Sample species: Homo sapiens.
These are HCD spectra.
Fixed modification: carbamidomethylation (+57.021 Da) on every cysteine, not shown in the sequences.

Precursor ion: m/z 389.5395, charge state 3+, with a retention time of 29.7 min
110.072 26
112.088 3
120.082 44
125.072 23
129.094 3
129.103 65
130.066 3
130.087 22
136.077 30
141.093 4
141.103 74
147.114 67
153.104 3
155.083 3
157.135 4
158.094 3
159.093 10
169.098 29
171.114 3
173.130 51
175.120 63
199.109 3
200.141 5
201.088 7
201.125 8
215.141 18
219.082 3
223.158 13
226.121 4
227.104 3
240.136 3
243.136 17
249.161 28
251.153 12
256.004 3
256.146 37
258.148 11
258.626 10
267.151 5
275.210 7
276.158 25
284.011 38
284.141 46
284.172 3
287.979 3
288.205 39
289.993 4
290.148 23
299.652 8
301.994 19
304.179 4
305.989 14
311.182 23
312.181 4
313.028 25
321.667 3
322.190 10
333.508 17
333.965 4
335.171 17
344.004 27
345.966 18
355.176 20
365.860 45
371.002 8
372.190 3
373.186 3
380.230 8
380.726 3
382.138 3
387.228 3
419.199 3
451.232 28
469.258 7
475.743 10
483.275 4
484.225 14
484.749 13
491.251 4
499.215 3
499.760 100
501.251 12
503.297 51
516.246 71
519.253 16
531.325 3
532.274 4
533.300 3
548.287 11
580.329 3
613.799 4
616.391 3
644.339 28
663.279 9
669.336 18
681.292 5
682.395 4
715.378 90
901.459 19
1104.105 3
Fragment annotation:
mz,ion
175.120,y1
290.148,y2
516.246,y4
258.626,y4++
644.339,y5
715.378,y6
901.459,y7
451.232,y7++
499.760,y8++
333.508,y8+++
548.287,y9++
365.860,y9+++
169.098,b2
158.094,y1-NH3
499.215,y4-NH3
491.251,y8-NH3++
141.103,a2
355.176,internal PWA
483.275,internal PWAK
580.329,internal PPWAK
112.088,R-NH3 immonium
159.093,W immonium
Best candidate: APPWAKPEDR, probability 0.99
PTMs: none; Theoretical neutral mass: 1165.5880 Da; Precursor mass error: +7.4 ppm; Share of listed intensity explained: 38%; Bonds covered: 8 of 9; Measured neutral mass: 1165.597 Da; Order taken from the database: P7-E8